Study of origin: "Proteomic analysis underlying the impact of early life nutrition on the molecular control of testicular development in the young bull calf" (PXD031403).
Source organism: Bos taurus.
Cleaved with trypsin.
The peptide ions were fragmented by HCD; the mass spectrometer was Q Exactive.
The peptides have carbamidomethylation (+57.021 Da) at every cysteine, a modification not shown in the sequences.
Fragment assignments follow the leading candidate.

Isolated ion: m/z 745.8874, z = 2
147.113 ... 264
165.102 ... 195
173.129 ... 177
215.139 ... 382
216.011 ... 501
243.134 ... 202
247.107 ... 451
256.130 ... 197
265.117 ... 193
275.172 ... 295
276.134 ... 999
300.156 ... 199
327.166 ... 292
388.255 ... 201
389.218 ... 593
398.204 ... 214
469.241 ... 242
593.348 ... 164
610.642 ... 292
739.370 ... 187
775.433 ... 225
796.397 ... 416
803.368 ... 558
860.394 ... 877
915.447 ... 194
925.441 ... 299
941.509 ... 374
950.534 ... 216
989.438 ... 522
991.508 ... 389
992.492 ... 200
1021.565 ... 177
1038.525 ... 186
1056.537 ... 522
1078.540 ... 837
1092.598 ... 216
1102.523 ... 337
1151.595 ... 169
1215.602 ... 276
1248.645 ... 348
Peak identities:
  775.433 y7
  991.508 y9 +SE
  1078.540 y10 +S
  1248.645 y12 +GL
  243.134 b2 +EI
  300.156 b3 +G
  215.139 a2
Peptide matches:
1. EIGLSSETEVALSR, probability 90%
Modifications: none; Theoretical neutral mass: 1489.7624 Da; Precursor error: -1.4 ppm; Source protein: Microtubule-associated protein 4 (MAP4, P36225); Residues: 409-422; Taxon: Bos taurus
Probable co-eluting peptide: FQLLEGPPETM(ox)GR/2 at m/z 745.87, with b2 276.134, b3 389.218, y7 803.368, y8 860.394, y9 989.438, y10 1102.523, y11 1215.602